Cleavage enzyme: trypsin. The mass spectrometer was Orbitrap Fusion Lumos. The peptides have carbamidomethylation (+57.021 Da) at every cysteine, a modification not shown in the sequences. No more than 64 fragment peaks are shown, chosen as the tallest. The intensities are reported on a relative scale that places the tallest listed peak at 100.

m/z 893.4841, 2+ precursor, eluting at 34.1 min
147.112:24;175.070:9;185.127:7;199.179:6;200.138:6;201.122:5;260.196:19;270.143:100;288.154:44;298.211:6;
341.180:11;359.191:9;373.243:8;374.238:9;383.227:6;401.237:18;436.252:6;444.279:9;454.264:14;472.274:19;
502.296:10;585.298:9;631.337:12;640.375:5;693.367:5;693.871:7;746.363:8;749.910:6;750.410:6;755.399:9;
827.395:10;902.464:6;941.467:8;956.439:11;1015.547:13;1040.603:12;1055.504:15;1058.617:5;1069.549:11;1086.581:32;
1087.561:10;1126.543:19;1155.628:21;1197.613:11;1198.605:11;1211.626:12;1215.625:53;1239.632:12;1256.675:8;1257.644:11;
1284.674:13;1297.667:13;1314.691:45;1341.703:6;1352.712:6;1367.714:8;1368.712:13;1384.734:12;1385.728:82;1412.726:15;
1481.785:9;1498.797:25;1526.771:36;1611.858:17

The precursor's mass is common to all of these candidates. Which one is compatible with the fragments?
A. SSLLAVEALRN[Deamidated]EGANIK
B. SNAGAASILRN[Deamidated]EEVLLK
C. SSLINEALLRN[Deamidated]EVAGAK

SSLLAVEALRN[Deamidated]EGANIK, labeled A. Ion matches (b and y): 24 for A, 3 for B and 9 for C.

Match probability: 0.99
Peak annotations: y1 = 147.11; b2 = 175.07; internal LA = 185.13; internal SL = 201.12; y2 = 260.20; b3-18 = 270.14; b3 = 288.15; internal LLA = 298.21; a4 = 373.24; y3 = 374.24; b4-18 = 383.23; b4 = 401.24; a5 = 444.28; b5-18 = 454.26; b5 = 472.27; y5 = 502.30; y6 = 631.34; y13^2 = 693.37; y13^2 isotope = 693.87; y7 = 746.36; y14^2 = 749.91; y14^2 isotope = 750.41; y8 = 902.46; y9 = 1015.55; b10 = 1040.60; y10-17 = 1069.55; y10 = 1086.58; b11 = 1155.63; y11-18 = 1197.61; y11-17 = 1198.61; y11 = 1215.63; a12 = 1256.68; b12 = 1284.67; y12-17 = 1297.67; y12 = 1314.69; b13 = 1341.70; y13-18 = 1367.71; y13-17 = 1368.71; a14 = 1384.73; y13 = 1385.73; b14 = 1412.73; y14-17 = 1481.79; b15 = 1526.77